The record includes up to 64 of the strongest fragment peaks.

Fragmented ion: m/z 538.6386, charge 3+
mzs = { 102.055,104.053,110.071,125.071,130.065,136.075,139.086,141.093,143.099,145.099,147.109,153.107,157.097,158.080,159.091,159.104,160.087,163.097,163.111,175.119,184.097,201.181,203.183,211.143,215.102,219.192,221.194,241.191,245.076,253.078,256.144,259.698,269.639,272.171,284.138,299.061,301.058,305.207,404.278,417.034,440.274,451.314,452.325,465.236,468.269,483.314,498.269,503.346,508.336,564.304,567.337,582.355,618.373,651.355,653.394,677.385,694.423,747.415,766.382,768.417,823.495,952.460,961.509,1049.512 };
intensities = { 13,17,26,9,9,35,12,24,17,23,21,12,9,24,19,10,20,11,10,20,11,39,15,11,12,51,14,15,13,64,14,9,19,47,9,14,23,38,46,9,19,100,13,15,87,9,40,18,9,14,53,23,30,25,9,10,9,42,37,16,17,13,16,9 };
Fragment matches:
  102.055 immonium E
  104.053 immonium M
  404.278 b1
  451.314 y1
  503.346 b2
  582.355 y2
  618.373 b3
  653.394 y3
  747.415 b4
  768.417 y4
  961.509 b6
Leading candidate: [iTRAQ8plex]-VVDEVDAMK[iTRAQ8plex]
Estimated confidence: 99%
Other candidates: none found
Calculated mass: 1612.8956 Da
Mass error: -1.0 ppm
Explained intensity: 23%
Cleavages seen: 8 of 8
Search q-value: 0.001
Protein's organism: Penaeus vannamei
Residues whose order the peaks leave open: none

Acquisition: Organism of origin: Penaeus vannamei. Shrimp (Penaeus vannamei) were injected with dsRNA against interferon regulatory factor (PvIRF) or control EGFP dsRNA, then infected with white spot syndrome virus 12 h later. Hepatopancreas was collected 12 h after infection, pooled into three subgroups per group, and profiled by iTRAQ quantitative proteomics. Conditions of this sample: material: hepatopancreas; treatment: white spot syndrome virus infection; time: 12 h post infection. Proteins were proteolysed with trypsin. The measurements were made on Q Exactive HF.